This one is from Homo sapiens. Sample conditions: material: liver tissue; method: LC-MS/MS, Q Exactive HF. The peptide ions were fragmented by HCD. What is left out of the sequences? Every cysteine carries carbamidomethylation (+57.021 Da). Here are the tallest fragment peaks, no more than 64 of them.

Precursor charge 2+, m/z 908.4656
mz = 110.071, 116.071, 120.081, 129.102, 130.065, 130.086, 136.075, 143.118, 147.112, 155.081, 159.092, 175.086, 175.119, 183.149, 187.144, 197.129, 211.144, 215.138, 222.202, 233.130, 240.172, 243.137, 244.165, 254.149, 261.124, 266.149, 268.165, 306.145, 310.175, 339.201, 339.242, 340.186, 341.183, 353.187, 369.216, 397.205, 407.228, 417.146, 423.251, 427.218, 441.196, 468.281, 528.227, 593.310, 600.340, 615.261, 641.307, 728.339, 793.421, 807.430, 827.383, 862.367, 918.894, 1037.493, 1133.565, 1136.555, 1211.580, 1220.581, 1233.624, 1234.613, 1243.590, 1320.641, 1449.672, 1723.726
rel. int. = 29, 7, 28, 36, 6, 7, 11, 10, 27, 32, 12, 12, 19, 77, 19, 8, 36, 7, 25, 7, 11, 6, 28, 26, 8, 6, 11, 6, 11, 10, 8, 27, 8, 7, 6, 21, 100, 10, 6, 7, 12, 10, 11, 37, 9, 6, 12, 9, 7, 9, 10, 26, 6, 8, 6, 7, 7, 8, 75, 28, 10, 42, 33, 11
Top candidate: VGPLESPVEDSLWPYK
ID confidence: 0.99
Modifications: none; Formula: C85H126N18O26; Precursor error: +4.2 ppm; Share of listed intensity explained: 47%; Species: Homo sapiens; Measured neutral mass: 1814.917 Da; Order not fixed by the main ion series: V1-P3, E9-D10, S11-L12
Marked peaks: a2 at 129.102, y1-NH3 at 130.086, imm. Y at 136.075, y1 at 147.112, imm. W at 159.092, b3 at 254.149, internal GPL at 268.165, y2 at 310.175, internal PLE at 340.186, internal GPLE at 397.205, y3 at 407.228, internal PLES at 427.218, internal PVED at 441.196, internal PVEDS at 528.227, y4 at 593.310, internal PVEDSL at 641.307, y6 at 793.421, y8 at 1037.493, y9 at 1136.555, y10 at 1233.624, y11 at 1320.641, y12 at 1449.672